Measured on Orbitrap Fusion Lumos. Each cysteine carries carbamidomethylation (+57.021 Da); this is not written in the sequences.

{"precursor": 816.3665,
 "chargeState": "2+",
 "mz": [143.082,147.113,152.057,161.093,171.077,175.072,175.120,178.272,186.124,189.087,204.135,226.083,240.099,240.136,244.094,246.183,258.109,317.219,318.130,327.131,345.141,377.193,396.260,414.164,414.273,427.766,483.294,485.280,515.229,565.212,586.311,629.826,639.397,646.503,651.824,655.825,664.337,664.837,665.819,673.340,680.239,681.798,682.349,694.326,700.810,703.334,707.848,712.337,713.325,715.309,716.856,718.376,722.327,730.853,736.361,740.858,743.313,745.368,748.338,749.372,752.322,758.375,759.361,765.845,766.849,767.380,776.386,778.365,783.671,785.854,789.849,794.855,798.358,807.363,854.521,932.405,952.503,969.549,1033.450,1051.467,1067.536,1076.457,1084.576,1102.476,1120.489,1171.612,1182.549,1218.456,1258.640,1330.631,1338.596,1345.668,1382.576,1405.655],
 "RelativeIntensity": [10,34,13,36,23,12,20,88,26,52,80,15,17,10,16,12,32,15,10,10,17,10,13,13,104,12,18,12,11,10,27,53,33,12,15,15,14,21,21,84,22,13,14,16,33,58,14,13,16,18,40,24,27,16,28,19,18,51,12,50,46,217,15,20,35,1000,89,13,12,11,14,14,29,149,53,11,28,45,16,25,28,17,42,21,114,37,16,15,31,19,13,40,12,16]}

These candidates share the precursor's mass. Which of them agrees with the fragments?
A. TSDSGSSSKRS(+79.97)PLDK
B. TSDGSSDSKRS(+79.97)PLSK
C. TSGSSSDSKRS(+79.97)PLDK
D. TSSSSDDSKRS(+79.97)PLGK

D fits best.

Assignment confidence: very high
Peak assignments: 147.113: y1 | 204.135: y2 | 317.219: y3 | 414.273: y4 | 952.503: y8 | 1067.536: y9 | 1182.549: y10 | 722.327: y13++ | 765.845: y14++ | 189.087: b2 | 565.212: b6 | 680.239: b7 | 1051.467: b10 | 1218.456: b11 | 743.313: b14++ | 186.124: y2-H2O | 396.260: y4-H2O | 483.294: y5-H3PO4 | 639.397: y6-H3PO4 | 854.521: y8-H3PO4 | 427.766: y8-H3PO4++ | 969.549: y9-H3PO4 | 485.280: y9-H3PO4++ | 1084.576: y10-H3PO4 | 1171.612: y11-H3PO4 | 586.311: y11-H3PO4++ | 1258.640: y12-H3PO4 | 1338.596: y12-H2O | 629.826: y12-H3PO4++ | 1345.668: y13-H3PO4 | 673.340: y13-H3PO4++ | 713.325: y13-H2O++ | 716.856: y14-H3PO4++ | 171.077: b2-H2O | 258.109: b3-H2O | 345.141: b4-H2O | 1033.450: b10-H2O | 1120.489: b11-H3PO4 | 1330.631: b13-H3PO4 | 665.819: b13-H3PO4++ | 694.326: b14-H3PO4++ | 161.093: a2 | 767.380: precursor-H3PO4++ | 807.363: precursor-H2O++ | 175.072: int(SS)